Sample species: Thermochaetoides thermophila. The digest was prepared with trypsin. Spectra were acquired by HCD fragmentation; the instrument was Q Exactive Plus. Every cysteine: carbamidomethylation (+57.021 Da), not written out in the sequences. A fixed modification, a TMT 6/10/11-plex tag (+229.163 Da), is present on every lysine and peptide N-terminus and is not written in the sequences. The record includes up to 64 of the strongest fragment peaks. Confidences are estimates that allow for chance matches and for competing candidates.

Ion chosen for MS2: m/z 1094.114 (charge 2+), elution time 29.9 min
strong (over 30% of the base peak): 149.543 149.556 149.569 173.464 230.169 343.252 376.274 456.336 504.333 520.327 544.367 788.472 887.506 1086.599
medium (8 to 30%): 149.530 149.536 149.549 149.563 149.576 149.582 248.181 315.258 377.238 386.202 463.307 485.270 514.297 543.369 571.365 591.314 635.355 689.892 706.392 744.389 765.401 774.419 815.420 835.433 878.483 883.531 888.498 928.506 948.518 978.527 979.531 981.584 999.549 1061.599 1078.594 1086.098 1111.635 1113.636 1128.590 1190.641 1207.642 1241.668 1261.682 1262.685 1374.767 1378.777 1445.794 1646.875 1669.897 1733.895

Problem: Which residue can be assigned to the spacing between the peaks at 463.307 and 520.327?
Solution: Gap 57.020: glycine (G), residue mass 57.021.

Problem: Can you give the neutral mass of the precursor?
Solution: 2186.213 Da, the result of (m/z minus 1.00728) times 2.

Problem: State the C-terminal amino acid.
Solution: Residue: lysine (K).

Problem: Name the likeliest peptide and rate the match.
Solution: LISPNQVEVTLEDGSK [0.99]

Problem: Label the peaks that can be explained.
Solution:
m/z 376.274: y1+
m/z 463.307: y2+
m/z 520.327: y3+
m/z 635.355: y4+
m/z 978.527: y7+
m/z 343.252: b1+
m/z 456.336: b2+
m/z 543.369: b3+
m/z 981.584: b7+
m/z 765.401: y12-H2O++
m/z 315.258: a1+
m/z 230.169: tag ion
m/z 979.531: y7+ isotope

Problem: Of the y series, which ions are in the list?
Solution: y1, y2, y3, y4 and y7.